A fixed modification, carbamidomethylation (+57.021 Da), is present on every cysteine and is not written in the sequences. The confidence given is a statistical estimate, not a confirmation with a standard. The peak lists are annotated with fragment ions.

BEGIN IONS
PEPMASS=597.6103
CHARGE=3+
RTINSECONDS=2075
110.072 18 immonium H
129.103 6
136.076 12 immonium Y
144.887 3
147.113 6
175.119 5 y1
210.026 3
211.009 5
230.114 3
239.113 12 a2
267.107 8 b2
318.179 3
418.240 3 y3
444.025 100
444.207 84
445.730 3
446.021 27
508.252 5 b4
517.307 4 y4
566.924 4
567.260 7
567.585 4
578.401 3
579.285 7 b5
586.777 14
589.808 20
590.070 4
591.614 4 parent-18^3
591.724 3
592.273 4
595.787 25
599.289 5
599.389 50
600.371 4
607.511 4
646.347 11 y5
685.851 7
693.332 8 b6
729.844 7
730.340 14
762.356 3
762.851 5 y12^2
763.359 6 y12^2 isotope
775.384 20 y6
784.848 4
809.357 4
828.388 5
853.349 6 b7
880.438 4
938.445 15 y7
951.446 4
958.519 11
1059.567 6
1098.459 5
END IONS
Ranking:
1. HELQANCYEEVKDR	confident
Matched intensity: 24%
Bonds covered: 10 of 13
Order not fixed by the main ion series: H1-E2, L3-Q4, K12-D13

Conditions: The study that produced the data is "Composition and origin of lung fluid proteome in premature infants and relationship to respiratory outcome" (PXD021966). This one is from Homo sapiens. The sample: material: tracheal aspirate; clinical group: intubated premature infant with lung injury. Peptides were produced with trypsin as the protease. Fragment spectra were generated by HCD and measured on Q Exactive.